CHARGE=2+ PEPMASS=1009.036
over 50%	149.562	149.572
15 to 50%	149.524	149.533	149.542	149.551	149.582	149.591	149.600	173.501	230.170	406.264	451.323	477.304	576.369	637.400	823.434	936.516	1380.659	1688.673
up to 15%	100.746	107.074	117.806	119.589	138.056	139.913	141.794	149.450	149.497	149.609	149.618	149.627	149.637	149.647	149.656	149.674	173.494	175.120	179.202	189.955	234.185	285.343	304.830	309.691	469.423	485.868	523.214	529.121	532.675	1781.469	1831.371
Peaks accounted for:
mz,ion
451.323,y1 +K(+304.21)
637.400,y2 +W
406.264,b1 +(+304.21)-T
477.304,b2 +A
576.369,b3 +V
823.434,b5 +SC(+57.02)
936.516,b6 +L
Likeliest peptide: (+304.21)-TAVSC(+57.02)LSQNDWK(+304.21) (almost certain)
Modified residues: a TMTpro tag on the N-terminus, carbamidomethylation on C5 and a TMTpro tag on K12; Molecular formula: C75[13C]14H143N19[15N]4O27S; Calculated mass: 2016.0596 Da; Intensity explained: 18%; Bonds covered: 7 of 11; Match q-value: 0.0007; Neutral mass: 2016.057 Da; Order not shown by the fragments: S4-C5, S7-D10

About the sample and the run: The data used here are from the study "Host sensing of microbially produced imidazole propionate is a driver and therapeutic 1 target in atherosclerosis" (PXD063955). Taxon: Mus musculus. Digestion enzyme: trypsin. The peptide ions were fragmented by HCD; the mass spectrometer was Orbitrap Fusion.